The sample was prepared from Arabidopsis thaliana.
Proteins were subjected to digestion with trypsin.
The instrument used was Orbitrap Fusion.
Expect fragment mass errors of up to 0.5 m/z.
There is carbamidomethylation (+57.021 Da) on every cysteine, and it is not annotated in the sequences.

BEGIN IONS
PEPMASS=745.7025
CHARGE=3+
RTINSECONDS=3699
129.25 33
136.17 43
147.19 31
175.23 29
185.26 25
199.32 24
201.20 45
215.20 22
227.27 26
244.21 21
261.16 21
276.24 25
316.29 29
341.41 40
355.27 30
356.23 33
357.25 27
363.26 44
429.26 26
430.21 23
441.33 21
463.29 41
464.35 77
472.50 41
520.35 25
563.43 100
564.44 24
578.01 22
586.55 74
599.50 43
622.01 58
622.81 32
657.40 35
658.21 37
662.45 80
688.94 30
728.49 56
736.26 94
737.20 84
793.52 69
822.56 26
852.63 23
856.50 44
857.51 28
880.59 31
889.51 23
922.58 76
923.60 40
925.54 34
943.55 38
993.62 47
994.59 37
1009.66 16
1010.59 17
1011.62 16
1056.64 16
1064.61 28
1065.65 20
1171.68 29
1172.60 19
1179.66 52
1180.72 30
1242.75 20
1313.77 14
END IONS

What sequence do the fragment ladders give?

Taking the precursor at m/z 745.7025 with its charge of 3+, we get a neutral mass of 2234.086 Da.

y series, read from the C-terminus, beginning at water plus a proton (19.018):
y1 175.23: +156.21 = R
y2 276.24: +101.01 = T
y3 363.26: +87.02 = S
y4 464.35: +101.09 = T
y5 563.43: +99.08 = V
y6 662.45: +99.02 = V
y7 793.52: +131.07 = M
y8 922.58: +129.06 = E
y9 993.62: +71.04 = A
y10 1064.61: +70.99 = A
y11 1179.66: +115.05 = D
Final y -> MH+: 1055.43 = an open gap

b series, read from the N-terminus, beginning at a proton (1.007):
b(n) 599.50: +598.49 = an open gap
b(n) 728.49: +128.99 = E
b(n) 856.50: +128.01 = K/Q
b(n) 943.55: +87.05 = S
b(n) 1056.64: +113.09 = L/I
b(n) 1171.68: +115.04 = D
b(n) 1242.75: +71.07 = A
b(n) 1313.77: +71.02 = A

Reading, N- to C-terminus: [598.49]E(K/Q)SLDAAEMVVTSTR (unresolved stretches are given as masses). L is written for L/I.

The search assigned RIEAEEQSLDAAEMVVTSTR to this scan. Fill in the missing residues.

RIEAE accounts for the 598.49 gap (calc. 598.307).
Total: 2234.085 Da calculated, 2234.086 Da from the precursor.

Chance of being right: 0.99
Ions assigned:
129.25	a1
175.23	y1
276.24	y2
363.26	y3
464.35	y4
472.50	b8^2
563.43	y5
564.44	y5 M+1
586.55	b10^2
599.50	b5
622.01	b11^2
657.40	b12^2
662.45	y6
728.49	b6
793.52	y7
856.50	b7
857.51	b7 M+1
922.58	y8
923.60	y8 M+1
925.54	b8-H2O
943.55	b8
993.62	y9
994.59	y9 M+1
1056.64	b9
1064.61	y10
1065.65	y10 M+1
1171.68	b10
1172.60	b10 M+1
1179.66	y11
1180.72	y11 M+1
1242.75	b11
1313.77	b12